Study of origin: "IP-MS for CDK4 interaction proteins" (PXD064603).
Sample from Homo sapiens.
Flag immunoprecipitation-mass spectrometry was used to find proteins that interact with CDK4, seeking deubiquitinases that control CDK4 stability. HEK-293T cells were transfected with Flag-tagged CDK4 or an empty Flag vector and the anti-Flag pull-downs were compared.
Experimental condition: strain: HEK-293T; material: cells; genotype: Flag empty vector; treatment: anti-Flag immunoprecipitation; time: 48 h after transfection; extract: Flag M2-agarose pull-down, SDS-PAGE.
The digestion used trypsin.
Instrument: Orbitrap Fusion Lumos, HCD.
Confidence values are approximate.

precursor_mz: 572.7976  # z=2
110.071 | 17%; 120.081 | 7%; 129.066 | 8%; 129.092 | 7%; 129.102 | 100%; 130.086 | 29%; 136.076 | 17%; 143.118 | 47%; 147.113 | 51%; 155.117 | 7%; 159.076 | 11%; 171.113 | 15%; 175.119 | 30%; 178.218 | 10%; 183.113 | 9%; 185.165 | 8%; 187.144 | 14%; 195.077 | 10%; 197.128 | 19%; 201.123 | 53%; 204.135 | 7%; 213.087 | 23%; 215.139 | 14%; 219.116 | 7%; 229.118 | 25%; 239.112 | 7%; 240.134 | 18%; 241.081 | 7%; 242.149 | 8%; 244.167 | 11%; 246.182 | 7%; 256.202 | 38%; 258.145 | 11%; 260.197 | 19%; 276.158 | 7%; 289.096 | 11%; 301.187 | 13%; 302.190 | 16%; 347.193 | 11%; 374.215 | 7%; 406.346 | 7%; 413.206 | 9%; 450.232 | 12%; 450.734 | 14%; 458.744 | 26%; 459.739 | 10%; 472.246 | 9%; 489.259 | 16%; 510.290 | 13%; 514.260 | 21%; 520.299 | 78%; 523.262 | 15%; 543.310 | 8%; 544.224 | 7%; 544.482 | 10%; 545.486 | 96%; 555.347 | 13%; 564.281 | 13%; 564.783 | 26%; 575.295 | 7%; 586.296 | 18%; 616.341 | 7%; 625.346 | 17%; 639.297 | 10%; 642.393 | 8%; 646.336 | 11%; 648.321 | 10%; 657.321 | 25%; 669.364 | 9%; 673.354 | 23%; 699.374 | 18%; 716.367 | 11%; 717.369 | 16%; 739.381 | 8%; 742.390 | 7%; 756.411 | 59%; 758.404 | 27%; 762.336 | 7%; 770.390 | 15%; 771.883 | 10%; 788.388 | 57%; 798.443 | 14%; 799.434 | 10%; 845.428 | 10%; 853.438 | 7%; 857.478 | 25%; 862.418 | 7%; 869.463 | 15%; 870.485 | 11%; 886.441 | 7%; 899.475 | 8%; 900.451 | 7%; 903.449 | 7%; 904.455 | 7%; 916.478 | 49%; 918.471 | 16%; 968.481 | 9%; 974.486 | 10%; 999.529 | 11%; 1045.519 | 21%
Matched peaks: 147.11 [y1 +K], 260.20 [y2 +L], 510.29 [y4 +SY], 673.35 [y5 +Y], 788.39 [y6 +D], 916.48 [y7 +K], 458.74 [y7²⁺], 1045.52 [y8 +E], 523.26 [y8²⁺], 229.12 [b2 +VE], 472.25 [b4 +KD], 129.10 [y1-H2O], 130.09 [y1-NH3], 450.23 [y7-NH3²⁺], 514.26 [y8-H2O²⁺], 201.12 [a2], 564.28 [prec-NH3²⁺], 136.08 [immonium Y]
Possible identities:
#1 VEKDYSYLK, almost certain, 99%
Theoretical neutral mass: 1143.5812 Da | Precursor error: -0.5 ppm | Intensity explained: 31% | Bond coverage: 7 of 8 | Organism: Homo sapiens | Observed mass: 1143.581 Da | Order taken from the database: S6-Y7